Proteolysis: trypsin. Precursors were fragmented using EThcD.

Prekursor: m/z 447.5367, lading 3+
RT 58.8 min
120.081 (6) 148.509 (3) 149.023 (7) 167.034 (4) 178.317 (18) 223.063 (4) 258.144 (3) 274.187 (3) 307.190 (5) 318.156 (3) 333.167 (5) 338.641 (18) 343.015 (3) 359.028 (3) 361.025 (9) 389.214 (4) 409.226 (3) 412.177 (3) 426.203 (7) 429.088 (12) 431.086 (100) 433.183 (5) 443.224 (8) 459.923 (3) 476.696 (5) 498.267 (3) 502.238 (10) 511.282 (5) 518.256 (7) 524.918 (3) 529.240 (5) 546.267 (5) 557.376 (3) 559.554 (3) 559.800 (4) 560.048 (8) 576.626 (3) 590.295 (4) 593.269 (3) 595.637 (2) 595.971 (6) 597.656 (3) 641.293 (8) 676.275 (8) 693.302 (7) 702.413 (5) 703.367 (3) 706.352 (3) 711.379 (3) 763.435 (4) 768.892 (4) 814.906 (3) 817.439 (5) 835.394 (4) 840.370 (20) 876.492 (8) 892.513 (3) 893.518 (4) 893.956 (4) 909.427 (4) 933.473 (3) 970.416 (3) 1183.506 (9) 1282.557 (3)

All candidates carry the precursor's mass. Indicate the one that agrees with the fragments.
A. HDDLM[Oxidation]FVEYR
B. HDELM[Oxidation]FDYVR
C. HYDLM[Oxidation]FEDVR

Choose C, HYDLM[Oxidation]FEDVR. Looking at matched b, y, c and z ions, we get 1 for A, 2 for B and 17 for C.

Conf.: 99%
Ions assigned: imm. F (120.08), y2 (274.19), c2 (318.16), y5²⁺ (333.17), b5²⁺ (338.64), y3 (389.21), b6²⁺ (412.18), precursor-CH4SO³⁺ (426.20), c3 (433.18), b7²⁺ (476.70), z4 (502.24), y4 (518.26), b4 (529.24), c4 (546.27), y9-H2O²⁺ (593.27), b5 (676.28), c5 (693.30), c6 (840.37), z7 (909.43), c9 (1183.51)